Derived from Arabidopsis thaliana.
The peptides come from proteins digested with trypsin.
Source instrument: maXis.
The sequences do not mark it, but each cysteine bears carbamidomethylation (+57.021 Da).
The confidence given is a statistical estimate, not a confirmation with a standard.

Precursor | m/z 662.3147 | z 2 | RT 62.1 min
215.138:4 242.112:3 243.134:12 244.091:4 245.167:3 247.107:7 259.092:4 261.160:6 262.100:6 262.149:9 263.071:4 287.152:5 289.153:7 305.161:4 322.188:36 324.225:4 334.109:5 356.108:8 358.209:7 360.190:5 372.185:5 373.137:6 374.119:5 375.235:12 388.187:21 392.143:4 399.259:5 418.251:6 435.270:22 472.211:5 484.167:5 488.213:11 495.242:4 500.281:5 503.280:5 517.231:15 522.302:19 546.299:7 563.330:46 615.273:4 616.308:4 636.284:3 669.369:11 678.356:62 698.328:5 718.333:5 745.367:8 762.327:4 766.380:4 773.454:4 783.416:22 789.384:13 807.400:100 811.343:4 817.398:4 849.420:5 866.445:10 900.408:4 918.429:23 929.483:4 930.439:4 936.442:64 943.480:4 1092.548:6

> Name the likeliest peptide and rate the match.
{"(pyro)-QYLEEDQIFR": "99%"}

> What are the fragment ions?
internal LE-CO 215.14, internal LE 243.13, internal DQ 244.09, a2 247.11, internal EE 259.09, internal IF 261.16, y2-NH3 305.16, y2 322.19, internal EED-H2O 356.11, a3 360.19, internal EDQ 373.14, internal EED 374.12, b3 388.19, y3 435.27, b4 517.23, y4-NH3 546.30, y4 563.33, y5 678.36, y6-H2O 789.38, y6 807.40, y7-H2O 918.43, y7 936.44

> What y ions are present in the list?
y2, y3, y4, y5, y6 and y7.